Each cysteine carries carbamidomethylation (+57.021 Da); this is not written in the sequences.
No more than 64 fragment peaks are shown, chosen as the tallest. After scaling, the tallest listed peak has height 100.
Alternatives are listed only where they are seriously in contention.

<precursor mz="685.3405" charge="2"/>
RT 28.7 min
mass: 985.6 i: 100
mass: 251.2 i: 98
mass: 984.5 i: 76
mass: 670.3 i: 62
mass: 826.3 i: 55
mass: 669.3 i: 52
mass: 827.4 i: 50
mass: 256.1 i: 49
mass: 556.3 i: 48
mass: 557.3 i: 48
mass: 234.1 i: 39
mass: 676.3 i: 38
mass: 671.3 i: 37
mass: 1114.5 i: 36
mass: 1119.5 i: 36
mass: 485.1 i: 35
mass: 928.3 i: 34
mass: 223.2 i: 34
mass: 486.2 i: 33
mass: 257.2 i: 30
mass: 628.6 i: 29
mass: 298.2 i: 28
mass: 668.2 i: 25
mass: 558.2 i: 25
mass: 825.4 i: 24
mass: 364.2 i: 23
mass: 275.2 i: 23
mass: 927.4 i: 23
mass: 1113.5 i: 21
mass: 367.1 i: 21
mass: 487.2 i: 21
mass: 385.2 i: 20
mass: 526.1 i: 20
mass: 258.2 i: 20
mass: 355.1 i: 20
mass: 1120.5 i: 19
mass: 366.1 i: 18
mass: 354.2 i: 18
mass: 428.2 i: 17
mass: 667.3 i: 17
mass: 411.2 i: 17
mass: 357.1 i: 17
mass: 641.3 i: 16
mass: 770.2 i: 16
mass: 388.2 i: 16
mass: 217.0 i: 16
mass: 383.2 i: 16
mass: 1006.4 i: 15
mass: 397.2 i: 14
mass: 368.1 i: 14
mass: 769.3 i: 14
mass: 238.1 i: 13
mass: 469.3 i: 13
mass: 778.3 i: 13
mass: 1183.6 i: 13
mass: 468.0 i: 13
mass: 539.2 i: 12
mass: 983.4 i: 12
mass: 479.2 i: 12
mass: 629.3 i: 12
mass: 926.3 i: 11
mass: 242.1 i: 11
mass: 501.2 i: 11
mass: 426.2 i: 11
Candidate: LHLDLHDEYSK (confidence 99%)
Molecular formula: C61H92N16O20; Precursor mass error: -0.7 ppm; Explained intensity: 26%; Cleavages seen: 8 of 10; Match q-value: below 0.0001; Observed mass: 1368.666 Da; Stretches of unproven order: L1-H2, S10-K11
Fragment annotation: {"234.1": "y2", "397.2": "y3", "526.1": "y4", "641.3": "y5", "778.3": "y6", "1006.4": "y8", "1119.5": "y9", "251.2": "b2", "364.2": "b3", "479.2": "b4", "217.0": "y2-17", "826.3": "b7-18", "223.2": "a2", "676.3": "prec-18^2+", "1120.5": "y9 13C"}

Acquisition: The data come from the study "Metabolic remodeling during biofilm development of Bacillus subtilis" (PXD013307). Sample from Bacillus subtilis subsp. subtilis NCIB 3610 = ATCC 6051 = DSM 10. Recorded for this sample: strain: NCIB 3610; material: pellicle biofilm cells; time: 28 h. Protease used: trypsin. Method used for fragmentation: HCD. Low-resolution MS/MS; allow 0.5 m/z on fragment masses.